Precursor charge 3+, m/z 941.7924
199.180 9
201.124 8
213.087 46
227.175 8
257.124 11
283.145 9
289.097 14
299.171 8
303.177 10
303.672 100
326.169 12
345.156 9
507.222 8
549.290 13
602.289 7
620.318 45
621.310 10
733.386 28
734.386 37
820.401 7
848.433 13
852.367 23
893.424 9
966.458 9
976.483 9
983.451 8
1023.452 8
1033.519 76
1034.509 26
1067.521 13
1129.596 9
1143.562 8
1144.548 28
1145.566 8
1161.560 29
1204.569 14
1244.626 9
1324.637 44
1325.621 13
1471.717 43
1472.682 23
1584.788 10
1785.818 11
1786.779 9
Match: ALC(+57.02)QFISYAGQIFYQGQDIASDSIK (confidence 99%)
Modified residues: carbamidomethylation on C3; Error: -1.1 ppm; Explained intensity: 46%; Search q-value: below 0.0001; Protein match: Putative ABC transporter ATP-binding protein SMU_1934c (sdcBA, Q93D97); Protein positions: 340-364; Observed mass: 2822.355 Da
Matched peaks:
201.12	int IS
257.12	int AGQ
289.10	int C(+57.02)Q
299.17	int GQI
345.16	b3
549.29	y5
620.32	y6
820.40	b7
848.43	y8
966.46	b8-NH3
976.48	y9
983.45	b8
1033.52	y10
1143.56	y11-H2O
1144.55	y11-NH3
1161.56	y11
1324.64	y12
1471.72	y13
1584.79	y14

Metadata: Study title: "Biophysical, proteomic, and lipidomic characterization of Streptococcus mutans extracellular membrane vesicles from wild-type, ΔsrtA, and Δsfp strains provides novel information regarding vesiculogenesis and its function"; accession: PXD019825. The sample derives from Streptococcus mutans serotype C. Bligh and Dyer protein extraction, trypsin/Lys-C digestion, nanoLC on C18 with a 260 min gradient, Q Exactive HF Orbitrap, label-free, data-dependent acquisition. Sample details: material: cytoplasmic membrane; medium: Terleckyj defined medium; genotype: wild type. The proteins underwent trypsin digestion. The mass spectrometer was Q Exactive HF.